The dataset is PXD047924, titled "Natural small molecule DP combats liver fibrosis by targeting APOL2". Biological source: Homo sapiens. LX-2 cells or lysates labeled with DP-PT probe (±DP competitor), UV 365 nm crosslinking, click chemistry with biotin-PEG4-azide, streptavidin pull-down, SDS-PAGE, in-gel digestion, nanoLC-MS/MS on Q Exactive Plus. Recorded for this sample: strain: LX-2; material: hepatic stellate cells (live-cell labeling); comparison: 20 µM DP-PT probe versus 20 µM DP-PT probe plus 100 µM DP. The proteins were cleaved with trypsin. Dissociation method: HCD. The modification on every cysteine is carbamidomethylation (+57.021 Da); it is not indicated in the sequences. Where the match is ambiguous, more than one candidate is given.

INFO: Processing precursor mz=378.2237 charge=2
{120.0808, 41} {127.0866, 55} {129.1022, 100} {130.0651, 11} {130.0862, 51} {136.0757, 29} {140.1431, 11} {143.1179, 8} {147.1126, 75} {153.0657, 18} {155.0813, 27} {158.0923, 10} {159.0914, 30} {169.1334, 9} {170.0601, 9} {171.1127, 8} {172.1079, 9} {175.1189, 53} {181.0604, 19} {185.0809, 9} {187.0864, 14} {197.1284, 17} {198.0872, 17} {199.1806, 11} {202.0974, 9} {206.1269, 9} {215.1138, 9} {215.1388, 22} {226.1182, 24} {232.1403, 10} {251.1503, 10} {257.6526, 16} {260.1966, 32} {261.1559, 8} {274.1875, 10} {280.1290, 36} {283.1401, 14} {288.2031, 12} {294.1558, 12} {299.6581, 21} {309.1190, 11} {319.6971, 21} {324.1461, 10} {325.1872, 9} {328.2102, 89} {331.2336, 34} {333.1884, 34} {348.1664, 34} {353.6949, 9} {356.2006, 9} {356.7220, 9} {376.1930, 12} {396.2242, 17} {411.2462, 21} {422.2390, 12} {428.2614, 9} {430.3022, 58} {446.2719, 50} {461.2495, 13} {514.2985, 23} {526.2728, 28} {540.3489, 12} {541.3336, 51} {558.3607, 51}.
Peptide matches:
1) [Carbamyl]-GPQVALK | 65%
Labelled peaks: 147.11 -> y1; 260.20 -> y2; 331.23 -> y3; 430.30 -> y4; 558.36 -> y5; 328.21 -> y6++; 198.09 -> b2; 129.10 -> y1-H2O; 130.09 -> y1-NH3; 541.33 -> y5-NH3; 319.70 -> y6-NH3++; 309.12 -> b3-NH3; 325.19 -> internal PQV; 396.22 -> internal PQVA